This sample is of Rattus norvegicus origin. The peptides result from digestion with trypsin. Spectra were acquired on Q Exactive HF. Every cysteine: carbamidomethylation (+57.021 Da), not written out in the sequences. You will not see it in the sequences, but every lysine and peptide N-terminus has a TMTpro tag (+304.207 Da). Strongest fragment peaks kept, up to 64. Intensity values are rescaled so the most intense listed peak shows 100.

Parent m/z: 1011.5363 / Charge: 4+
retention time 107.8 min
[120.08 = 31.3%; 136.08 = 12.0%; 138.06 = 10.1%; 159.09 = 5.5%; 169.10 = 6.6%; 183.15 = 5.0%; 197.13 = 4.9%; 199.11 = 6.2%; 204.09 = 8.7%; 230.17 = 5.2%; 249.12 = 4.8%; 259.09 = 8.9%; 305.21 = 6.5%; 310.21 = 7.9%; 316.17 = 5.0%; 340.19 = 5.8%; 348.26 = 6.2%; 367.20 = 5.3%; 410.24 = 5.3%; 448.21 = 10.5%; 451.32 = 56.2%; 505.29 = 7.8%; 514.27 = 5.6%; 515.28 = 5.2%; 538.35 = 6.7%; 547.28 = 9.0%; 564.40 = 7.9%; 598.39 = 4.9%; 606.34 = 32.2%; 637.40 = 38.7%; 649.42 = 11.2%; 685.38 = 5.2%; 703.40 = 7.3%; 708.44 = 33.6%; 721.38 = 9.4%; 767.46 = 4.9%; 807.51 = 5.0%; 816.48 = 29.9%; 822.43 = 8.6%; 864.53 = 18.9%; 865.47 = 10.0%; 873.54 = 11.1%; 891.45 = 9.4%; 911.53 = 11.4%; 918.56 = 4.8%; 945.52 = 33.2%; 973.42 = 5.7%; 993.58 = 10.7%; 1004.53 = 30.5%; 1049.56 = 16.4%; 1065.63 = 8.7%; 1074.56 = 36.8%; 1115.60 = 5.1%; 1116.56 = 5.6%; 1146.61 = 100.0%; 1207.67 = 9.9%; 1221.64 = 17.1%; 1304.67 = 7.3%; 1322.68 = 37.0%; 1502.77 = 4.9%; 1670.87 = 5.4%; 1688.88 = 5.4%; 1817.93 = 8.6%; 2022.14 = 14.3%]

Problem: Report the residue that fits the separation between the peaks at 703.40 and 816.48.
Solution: The two peaks differ by 113.08; this matches leucine or isoleucine (L/I), residue mass 113.08.

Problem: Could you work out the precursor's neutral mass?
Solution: The m/z less the proton mass (1.00728), all multiplied by 4, is 4042.116 Da.

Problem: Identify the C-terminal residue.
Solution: The residue is lysine (K).

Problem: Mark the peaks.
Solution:
ion	m/z
y1 +K	451.32
y2 +W	637.40
y3 +A	708.44
y4 +V	807.51
y5 +G	864.53
y6 +E	993.58
y8 +DV	1207.67
y27(2+)	1670.87
b2 +AE	505.29
b3 +T	606.34
b4 +P	703.40
b5 +I	816.48
b6 +E	945.52
b7 +E	1074.56
b8 +F	1221.64
b9 +T	1322.68
b13	1688.88
b4-18	685.38
b9-18	1304.67
b11-18	1502.77
b14-18	1817.93
a1	348.26
internal PA	169.10
internal TP	199.11
internal FT	249.12
internal EE	259.09
internal PAF	316.17
internal PIE	340.19
internal PTPA	367.20
internal PALQ	410.24
internal PTPAF	514.27
immonium F	120.08
immonium Y	136.08
immonium W	159.09
tag ion	305.21

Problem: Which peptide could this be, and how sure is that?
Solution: AETPIEEFTPTPAFPALQYLESVDVEGVAWK
Certainty: very strong

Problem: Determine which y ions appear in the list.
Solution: y1, y2, y3, y4, y5, y6, y8 and y27.